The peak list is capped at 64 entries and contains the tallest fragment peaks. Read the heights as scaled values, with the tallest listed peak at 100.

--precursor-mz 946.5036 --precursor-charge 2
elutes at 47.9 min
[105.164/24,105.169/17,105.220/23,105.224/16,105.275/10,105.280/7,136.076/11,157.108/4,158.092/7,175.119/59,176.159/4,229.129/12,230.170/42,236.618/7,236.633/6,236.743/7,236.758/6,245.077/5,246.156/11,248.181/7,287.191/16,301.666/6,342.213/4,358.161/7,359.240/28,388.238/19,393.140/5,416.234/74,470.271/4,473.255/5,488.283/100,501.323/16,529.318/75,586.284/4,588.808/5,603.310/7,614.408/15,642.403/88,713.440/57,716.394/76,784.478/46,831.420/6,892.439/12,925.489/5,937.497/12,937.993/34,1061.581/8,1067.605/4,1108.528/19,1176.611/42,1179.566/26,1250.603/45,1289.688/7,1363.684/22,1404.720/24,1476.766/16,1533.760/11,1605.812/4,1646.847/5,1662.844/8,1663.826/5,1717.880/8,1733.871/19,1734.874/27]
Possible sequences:
  (+229.16)-GELIAAYNDIDEIAR | 99%
Mods: a TMT 6/10/11-plex tag on the N-terminus | Calculated monoisotopic mass: 1890.9890 Da | Precursor mass error: +1.9 ppm | Intensity explained: 82% | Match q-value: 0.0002 | Source protein: Amidophosphoribosyltransferase (purF, A0A6P1ZEC1) | Residues whose order the peaks leave open: Y7-N8
Fragment matches:
[105.164/24 n/a,105.169/17 n/a,105.220/23 n/a,105.224/16 n/a,105.275/10 n/a,105.280/7 n/a,136.076/11 immonium Y,157.108/4 y1-H2O,158.092/7 y1-NH3,175.119/59 y1,176.159/4 n/a,229.129/12 y2-NH3,230.170/42 tag ion,236.618/7 n/a,236.633/6 n/a,236.743/7 n/a,236.758/6 n/a,245.077/5 int DE,246.156/11 y2,248.181/7 n/a,287.191/16 b1,301.666/6 n/a,342.213/4 y3-NH3,358.161/7 int IDE,359.240/28 y3,388.238/19 a2,393.140/5 int YND,416.234/74 b2,470.271/4 y4-H2O,473.255/5 n/a,488.283/100 y4,501.323/16 a3,529.318/75 b3,586.284/4 y5-NH3,588.808/5 n/a,603.310/7 y5,614.408/15 a4,642.403/88 b4,713.440/57 b5,716.394/76 y6,784.478/46 b6,831.420/6 y7,892.439/12 n/a,925.489/5 n/a,937.497/12 precursor-H2O^2,937.993/34 precursor-NH3^2,1061.581/8 b8,1067.605/4 n/a,1108.528/19 y9,1176.611/42 b9,1179.566/26 y10,1250.603/45 y11,1289.688/7 b10,1363.684/22 y12,1404.720/24 b11,1476.766/16 y13,1533.760/11 b12,1605.812/4 y14,1646.847/5 b13,1662.844/8 n/a,1663.826/5 n/a,1717.880/8 b14,1733.871/19 n/a,1734.874/27 n/a]

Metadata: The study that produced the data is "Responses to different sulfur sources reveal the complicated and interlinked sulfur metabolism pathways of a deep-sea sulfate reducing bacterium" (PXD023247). The sample was taken from Oceanidesulfovibrio marinus. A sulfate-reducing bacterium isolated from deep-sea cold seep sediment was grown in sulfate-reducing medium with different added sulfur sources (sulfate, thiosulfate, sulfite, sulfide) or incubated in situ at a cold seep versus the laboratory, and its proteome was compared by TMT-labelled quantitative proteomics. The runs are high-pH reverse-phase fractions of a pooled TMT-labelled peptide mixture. Recorded for this sample: run type: fraction series; strain: CS1; material: cells. Digested with trypsin. Fragmentation was carried out by HCD, with Q Exactive Plus as the instrument.